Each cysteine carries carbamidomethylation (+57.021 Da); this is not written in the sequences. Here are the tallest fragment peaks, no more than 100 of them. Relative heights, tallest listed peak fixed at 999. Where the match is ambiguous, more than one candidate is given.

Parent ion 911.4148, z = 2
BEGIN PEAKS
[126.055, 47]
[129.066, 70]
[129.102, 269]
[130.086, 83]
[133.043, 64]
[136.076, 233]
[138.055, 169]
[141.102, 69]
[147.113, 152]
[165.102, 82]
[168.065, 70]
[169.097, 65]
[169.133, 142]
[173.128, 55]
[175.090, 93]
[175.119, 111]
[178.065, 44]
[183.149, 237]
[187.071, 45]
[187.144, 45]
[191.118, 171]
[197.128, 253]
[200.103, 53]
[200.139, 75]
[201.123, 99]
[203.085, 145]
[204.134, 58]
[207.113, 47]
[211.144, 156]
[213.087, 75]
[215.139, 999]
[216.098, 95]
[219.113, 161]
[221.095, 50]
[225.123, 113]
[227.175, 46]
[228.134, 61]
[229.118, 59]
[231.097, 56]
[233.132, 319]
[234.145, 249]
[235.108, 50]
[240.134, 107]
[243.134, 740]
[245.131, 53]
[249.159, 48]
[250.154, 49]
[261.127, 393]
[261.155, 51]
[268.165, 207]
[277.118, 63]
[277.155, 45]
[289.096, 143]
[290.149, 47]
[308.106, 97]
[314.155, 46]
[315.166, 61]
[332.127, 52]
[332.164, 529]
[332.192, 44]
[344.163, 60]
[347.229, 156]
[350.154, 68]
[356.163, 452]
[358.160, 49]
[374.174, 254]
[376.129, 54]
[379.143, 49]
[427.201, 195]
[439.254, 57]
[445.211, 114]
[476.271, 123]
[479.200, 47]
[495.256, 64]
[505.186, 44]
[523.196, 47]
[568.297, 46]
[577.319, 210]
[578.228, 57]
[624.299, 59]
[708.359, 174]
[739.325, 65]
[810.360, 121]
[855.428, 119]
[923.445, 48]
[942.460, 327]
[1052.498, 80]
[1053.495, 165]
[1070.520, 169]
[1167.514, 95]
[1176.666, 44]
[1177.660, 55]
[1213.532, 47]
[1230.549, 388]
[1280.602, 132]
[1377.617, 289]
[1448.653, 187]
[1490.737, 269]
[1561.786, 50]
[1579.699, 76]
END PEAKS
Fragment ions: y1 +K = 147.113; y2 +S = 234.145; y3 +L = 347.229; y4 +E = 476.271; y5 +T = 577.319; y6 +M = 708.359; y7 +F = 855.428; y8 +S = 942.460; y9 +Q = 1070.520; y10 +C = 1230.549; y11 +F = 1377.617; y12 +A = 1448.653; y13 +M = 1579.699; b2 +EI = 243.134; b3 +M = 374.174; b4 +A = 445.211; y1-H2O = 129.102; y1-NH3 = 130.086; y9-H2O = 1052.498; y9-NH3 = 1053.495; y10-NH3 = 1213.532; b2-H2O = 225.123; b3-H2O = 356.163; b4-H2O = 427.201; a2 = 215.139; int(LS-CO) = 173.128; int(MA-CO) = 175.090; int(AF-CO) = 191.118; int(LS) = 201.123; int(MA) = 203.085; int(SF-CO) = 207.113; int(TE-H2O) = 213.087; int(QS) = 216.098; int(AF) = 219.113; int(TE) = 231.097; int(SF) = 235.108; int(IM) = 245.131; int(CQ) = 289.096; int(FC) = 308.106; int(MAF) = 350.154; int(CQS) = 376.129; int(AFC) = 379.143; int(FCQS) = 523.196; immonium C(cam) = 133.043
Proposed peptide: EIMAFCQSFMTELSK
Est. probability: 0.99
Theoretical neutral mass: 1820.8147 Da | Mass error: +0.2 ppm | Intensity explained: 58% | Bond coverage: 13 of 14 | Source protein: Glutamate dehydrogenase (gdh, C7G5J4) | Taxon: Roseburia intestinalis | Order not shown by the fragments: E1-I2

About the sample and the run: Biological source: Roseburia intestinalis L1-82. Sample details: strain: L1-82; genome: PRJNA30005; medium: YCFA with 0.5% glucose; time: mid-exponential phase. Protein cleavage by trypsin. Instrument: Q Exactive (fragmentation by HCD).